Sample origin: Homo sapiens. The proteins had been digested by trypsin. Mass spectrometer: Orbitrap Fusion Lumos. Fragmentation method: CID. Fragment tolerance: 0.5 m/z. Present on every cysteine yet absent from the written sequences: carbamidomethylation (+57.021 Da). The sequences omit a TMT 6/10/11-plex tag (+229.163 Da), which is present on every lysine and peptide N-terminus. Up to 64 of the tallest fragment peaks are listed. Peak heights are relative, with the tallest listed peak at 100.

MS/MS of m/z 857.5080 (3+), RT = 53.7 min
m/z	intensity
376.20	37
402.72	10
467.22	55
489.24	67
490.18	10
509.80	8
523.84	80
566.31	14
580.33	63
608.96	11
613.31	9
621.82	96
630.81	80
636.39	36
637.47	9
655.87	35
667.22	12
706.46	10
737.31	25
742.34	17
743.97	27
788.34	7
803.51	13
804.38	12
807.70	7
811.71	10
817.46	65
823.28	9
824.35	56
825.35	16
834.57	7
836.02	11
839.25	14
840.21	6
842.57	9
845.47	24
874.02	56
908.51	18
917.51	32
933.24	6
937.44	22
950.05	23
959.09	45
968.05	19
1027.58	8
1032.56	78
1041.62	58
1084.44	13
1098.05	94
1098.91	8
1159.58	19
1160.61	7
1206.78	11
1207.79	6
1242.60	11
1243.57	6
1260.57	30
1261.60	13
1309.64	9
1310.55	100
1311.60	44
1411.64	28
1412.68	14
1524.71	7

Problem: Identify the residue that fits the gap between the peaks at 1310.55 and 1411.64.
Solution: The gap comes to 101.09. The residue that fits is threonine (T), residue mass 101.05.

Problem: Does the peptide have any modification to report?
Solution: Negative.

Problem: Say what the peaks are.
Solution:
376.20 → y1 +K
489.24 → y2 +I
636.39 → y3 +F
737.31 → y4 +T
824.35 → y5 +S
937.44 → y6 +I
1084.44 → y7 +F
1310.55 → y9 +PE
655.87 → y9++
1411.64 → y10 +T
706.46 → y10++
1524.71 → y11 +I
667.22 → b4
402.72 → b5++ +H
933.24 → b6 +E
467.22 → b6++
523.84 → b7++ +L
1159.58 → b8 +I
580.33 → b8++
1260.57 → b9 +T
630.81 → b9++
743.97 → b11++ +PE
817.46 → b12++ +F
874.02 → b13++ +I
917.51 → b14++ +S
968.05 → b15++ +T
1041.62 → b16++ +F
1098.05 → b17++ +I
1242.60 → b9-H2O
621.82 → b9-H2O++
908.51 → b14-H2O++
959.09 → b15-H2O++
1032.56 → b16-H2O++
490.18 → y2 M+1
637.47 → y3 M+1
825.35 → y5 M+1
1160.61 → b8 M+1
1261.60 → b9 M+1
1311.60 → y9 M+1
1412.68 → y10 M+1

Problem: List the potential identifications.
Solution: NLPLHELITPEFISTFIK
Confidence: 0.99

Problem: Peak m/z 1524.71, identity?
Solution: The annotation at m/z 1524.71 is y11, which stands for the last 11 residues (ITPEFISTFIK), charge 1+.

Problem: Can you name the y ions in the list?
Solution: y1, y2, y3, y4, y5, y6, y7, y9, y10 and y11.

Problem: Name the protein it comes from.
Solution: Ribonuclease P protein subunit p40 (RPP40, O75818), residues 71 to 88.

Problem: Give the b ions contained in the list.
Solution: b4, b5, b6, b7, b8, b9, b11, b12, b13, b14, b15, b16 and b17.